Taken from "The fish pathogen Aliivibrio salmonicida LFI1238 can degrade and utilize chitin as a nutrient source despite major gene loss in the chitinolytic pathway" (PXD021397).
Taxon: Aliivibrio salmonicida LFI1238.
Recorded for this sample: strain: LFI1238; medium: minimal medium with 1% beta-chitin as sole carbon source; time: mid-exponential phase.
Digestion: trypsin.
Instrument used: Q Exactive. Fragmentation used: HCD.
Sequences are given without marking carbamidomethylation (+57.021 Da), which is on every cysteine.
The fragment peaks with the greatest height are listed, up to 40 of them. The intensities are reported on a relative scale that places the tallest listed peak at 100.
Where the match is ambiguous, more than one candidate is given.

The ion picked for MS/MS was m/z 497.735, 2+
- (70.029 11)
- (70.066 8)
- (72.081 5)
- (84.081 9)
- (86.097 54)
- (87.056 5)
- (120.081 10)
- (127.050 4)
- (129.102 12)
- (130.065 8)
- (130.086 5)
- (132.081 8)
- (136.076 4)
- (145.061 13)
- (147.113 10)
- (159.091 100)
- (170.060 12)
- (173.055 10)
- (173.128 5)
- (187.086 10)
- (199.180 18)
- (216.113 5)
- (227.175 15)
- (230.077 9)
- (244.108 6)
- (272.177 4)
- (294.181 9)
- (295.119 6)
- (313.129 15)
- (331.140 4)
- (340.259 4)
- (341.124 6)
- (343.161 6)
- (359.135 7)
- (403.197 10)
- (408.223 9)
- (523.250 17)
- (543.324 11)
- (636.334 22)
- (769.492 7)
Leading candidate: N[Deamidated]GWIDNFK 98%
PTMs: deamidation on N1
Theoretical neutral mass: 993.4556 Da
Intensity explained: 68%
Backbone bonds with an ion: 6 of 7
Protein match: Exported protein (VSAL_I2192, B6EIK7)
Location: 294-301
Protein's organism: Aliivibrio salmonicida
Precursor neutral mass: 993.455 Da
Peaks accounted for:
- Imm-K-NH3, 84.081
- Imm-L/I, 86.097
- Imm-N, 87.056
- Imm-F, 120.081
- y1-H2O, 129.102
- y1-NH3, 130.086
- a2, 145.061
- y1, 147.113
- Imm-W, 159.091
- b2, 173.055
- internal GW-CO, 216.113
- internal DN, 230.077
- internal GW, 244.108
- y2, 294.181
- a3, 331.140
- b3-H2O, 341.124
- internal IDN, 343.161
- b3, 359.135
- y6-NH3^2+, 403.197
- y3, 408.223
- y4, 523.250
- y5, 636.334